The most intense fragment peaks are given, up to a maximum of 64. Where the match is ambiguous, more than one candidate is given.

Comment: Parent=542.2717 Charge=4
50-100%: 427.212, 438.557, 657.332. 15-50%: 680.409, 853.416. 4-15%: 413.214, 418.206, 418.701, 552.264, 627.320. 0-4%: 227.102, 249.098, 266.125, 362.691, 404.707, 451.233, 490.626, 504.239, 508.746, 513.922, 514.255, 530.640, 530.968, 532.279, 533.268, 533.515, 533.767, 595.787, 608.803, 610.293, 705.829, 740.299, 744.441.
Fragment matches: 227.102 = PE internal | 362.691 = b6 2+ | 418.206 = b7-H2O 2+ | 418.701 = b7-NH3 2+ | 427.212 = b7 2+ | 438.557 = y12 3+ | 451.233 = y8 2+ | 508.746 = y9 2+ | 513.922 = y14 3+ | 514.255 = y14 3+ 13C | 532.279 = b9 2+ | 552.264 = y10 2+ | 608.803 = y11 2+ | 610.293 = b5-NH3 | 627.320 = b5 | 657.332 = y12 2+ | 853.416 = b7
Candidate sequences:
#1 QRLDNPEPISN(deam)GRPQSNSR, 0.85
Calculated mass: 2165.0574 Da
Mass error: +0.2 ppm
Matched intensity: 86%
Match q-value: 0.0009
Species: Mus musculus

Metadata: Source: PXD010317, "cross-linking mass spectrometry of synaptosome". This one is from Mus musculus. Recorded for this sample: run type: fraction series; strain: C57BL/6; material: hippocampus; extract: synaptosome fraction; treatment: DSSO cross-linking; fraction: SCX fraction 19. Proteins were subjected to digestion with trypsin. The fragmentation method was CID, and the measurements were made on LTQ Orbitrap Elite.